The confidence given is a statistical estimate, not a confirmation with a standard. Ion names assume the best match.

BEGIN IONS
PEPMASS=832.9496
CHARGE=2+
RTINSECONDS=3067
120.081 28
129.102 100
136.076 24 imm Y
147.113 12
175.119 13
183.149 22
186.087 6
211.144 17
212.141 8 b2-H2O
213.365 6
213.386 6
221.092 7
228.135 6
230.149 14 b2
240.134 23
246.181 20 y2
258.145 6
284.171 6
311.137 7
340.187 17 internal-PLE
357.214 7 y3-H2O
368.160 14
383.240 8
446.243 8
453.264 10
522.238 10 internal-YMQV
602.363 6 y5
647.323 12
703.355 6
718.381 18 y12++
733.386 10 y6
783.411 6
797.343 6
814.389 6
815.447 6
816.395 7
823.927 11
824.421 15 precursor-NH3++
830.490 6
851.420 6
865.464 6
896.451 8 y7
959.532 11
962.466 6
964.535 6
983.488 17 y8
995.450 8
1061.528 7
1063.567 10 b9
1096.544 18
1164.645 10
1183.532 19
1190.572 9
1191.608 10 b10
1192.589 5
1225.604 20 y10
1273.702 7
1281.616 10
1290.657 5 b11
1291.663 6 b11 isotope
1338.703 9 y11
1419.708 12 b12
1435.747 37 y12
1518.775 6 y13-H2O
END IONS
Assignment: KTPLELSYMQVEKV (very strong, 99%)
Molecular formula: C75H125N17O23S | Calculated monoisotopic mass: 1663.8855 Da | Share of listed intensity explained: 37% | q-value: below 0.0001 | Measured neutral mass: 1663.885 Da

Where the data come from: Organism: Maribacter sp. MAR_2009_72. The study asks how particle-associated Maribacter strains degrade laminarin without a canonical polysaccharide utilization locus. Maribacter sp. MAR_2009_72 was grown on limiting casamino acids alone or with added laminarin, glucose or galactose, in triplicate cultures, and whole-cell proteomes were compared. Experimental condition: strain: MAR_2009_72 (DSM 29384); material: cells; medium: HaHa_100V with 0.3 g/L casamino acids; treatment: galactose; dose: 2 g/L; time: harvest at OD600 0.25. Digestion: trypsin. Acquired on Q Exactive HF with HCD.